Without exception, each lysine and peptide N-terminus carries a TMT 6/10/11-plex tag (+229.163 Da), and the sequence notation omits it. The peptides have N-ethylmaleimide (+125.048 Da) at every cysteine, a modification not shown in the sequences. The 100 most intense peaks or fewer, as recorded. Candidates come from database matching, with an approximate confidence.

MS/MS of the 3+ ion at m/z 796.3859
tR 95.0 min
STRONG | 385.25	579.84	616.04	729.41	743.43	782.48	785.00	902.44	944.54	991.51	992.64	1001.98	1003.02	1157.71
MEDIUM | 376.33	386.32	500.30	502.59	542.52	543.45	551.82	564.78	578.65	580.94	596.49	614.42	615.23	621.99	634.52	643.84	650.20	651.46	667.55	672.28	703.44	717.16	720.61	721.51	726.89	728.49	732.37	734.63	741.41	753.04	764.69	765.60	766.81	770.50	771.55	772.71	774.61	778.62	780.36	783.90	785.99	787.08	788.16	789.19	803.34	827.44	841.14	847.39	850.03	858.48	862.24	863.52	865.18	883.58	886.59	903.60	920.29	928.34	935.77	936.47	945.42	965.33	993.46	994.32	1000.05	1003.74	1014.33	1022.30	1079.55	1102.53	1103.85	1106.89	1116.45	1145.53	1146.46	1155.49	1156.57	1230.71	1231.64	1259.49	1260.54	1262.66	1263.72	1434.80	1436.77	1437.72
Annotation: y(3) 385.25 | y(3) iso1 386.32 | y(4) 500.30 | y(6) 672.28 | y(13)^2 or b(10)-18^2 734.63 | b(10)^2 743.43 | y(7) 803.34 | b(12)^2 858.48 | y(8) 902.44 | y(8) iso1 903.60 | b(14)^2 944.54 | b(6) 991.51 | b(15)^2 1001.98 | y(10) 1145.53 | y(10) iso1 1146.46 | y(11) 1259.49 | y(11) iso1 1260.54
First choice: ACFLMAHNGWVMGDDPLR (confidence 0.99)
Error: +5.7 ppm
Matched intensity: 28%
Cleavages seen: 8 of 17
Protein's organism: Mus musculus
Neutral mass: 2386.136 Da

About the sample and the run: Derived from Mus musculus. Peptides were generated by digestion with trypsin. Recorded with CID fragmentation (instrument: LTQ Orbitrap Velos). Low-resolution MS/MS; allow 0.5 m/z on fragment masses.